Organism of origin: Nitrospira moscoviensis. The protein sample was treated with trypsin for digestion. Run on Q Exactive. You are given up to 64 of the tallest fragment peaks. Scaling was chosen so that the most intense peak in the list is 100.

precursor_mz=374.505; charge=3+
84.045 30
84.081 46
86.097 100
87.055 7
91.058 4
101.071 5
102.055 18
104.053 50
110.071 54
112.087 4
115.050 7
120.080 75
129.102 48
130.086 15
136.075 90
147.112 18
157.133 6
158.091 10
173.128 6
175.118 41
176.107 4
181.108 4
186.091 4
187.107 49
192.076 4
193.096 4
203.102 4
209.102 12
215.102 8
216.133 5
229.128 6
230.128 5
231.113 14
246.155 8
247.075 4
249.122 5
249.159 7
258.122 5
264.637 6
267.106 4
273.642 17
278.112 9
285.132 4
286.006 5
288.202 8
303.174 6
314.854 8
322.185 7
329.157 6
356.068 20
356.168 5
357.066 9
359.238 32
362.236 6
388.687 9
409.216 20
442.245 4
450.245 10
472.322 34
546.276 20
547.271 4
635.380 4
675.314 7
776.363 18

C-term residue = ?
Arginine, i.e. R.

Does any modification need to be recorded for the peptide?
No.

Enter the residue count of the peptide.
It has 9 residues.

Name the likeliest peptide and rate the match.
1) MDVTEHSFR 99%

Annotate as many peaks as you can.
120.08 immonium F, 110.07 immonium H, 104.05 immonium M, 175.12 y_1, 84.05 immonium E-H2O, 546.28 y_4, 409.22 y_3, 102.06 immonium E, 776.36 y_6, 273.64 y_4^2+, 158.09 y_1-NH3, 388.69 y_6^2+, 322.19 y_2, 675.31 y_5, 329.16 y_5-H2O^2+, 264.64 y_4-H2O^2+, 247.08 b_2, 112.09 immonium R-NH3

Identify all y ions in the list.
y1, y2, y3, y4, y5 and y6.

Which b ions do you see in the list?
b2.

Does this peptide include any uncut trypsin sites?
No site was missed.